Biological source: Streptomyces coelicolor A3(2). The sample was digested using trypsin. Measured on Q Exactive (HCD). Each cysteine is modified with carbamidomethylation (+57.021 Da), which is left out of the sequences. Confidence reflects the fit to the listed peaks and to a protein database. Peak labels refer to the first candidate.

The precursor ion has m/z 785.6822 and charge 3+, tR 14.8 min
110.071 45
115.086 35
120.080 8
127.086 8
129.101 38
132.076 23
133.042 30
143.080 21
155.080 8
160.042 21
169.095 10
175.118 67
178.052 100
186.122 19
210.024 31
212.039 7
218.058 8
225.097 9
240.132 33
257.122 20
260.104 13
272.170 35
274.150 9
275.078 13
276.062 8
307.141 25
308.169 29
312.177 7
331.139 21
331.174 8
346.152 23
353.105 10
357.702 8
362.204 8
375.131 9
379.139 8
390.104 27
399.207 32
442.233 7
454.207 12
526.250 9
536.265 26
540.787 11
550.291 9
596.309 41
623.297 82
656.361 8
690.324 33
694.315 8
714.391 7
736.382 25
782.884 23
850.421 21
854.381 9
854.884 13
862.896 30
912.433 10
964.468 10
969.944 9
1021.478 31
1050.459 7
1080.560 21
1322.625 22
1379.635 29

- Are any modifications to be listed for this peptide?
  Modifications to report: none.

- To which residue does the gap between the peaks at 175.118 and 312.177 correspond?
  Gap 137.059: histidine (H), residue mass 137.059.

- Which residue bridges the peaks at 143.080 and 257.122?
  The peaks are 114.042 apart, matching asparagine (N) with residue mass 114.043.

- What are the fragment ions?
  {"y1": 175.118, "y2": 312.177, "y3": 399.207, "y4": 536.265, "y5": 623.297, "y6": 736.382, "y7": 850.421, "y8": 964.468, "y9": 1021.478, "y12": 1322.625, "y13": 1379.635, "y13++": 690.324, "y15++": 782.884, "y16++": 862.896, "y17++": 912.433, "y18++": 969.944, "b2": 143.080, "b3": 257.122, "y16-NH3++": 854.381, "a2": 115.086, "internal-GP-CO": 127.086, "internal-GP": 155.080, "internal-GK": 186.122, "internal-CG": 218.058, "internal-SH": 225.097, "internal-VC": 260.104, "internal-NC": 275.078, "internal-CD": 276.062, "internal-CGK": 346.152, "internal-CDV": 375.131, "internal-NCD": 390.104, "immonium H": 110.071, "immonium F": 120.080, "immonium C(cam)": 133.042, "y16-NH3++ iso1": 854.884}

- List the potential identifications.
  AANCDVCGKGPGFGNNISHSHR (0.99)

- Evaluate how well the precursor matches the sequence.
  Since the calculated m/z is 785.6870, the error works out to -6.2 ppm.

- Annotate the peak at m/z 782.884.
  The identity of the m/z 782.884 peak is y15++: the last 15 residues (GKGPGFGNNISHSHR), charge 2+.

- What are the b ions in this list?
  b2 and b3.

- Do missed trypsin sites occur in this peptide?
  Uncut after K9; total 1.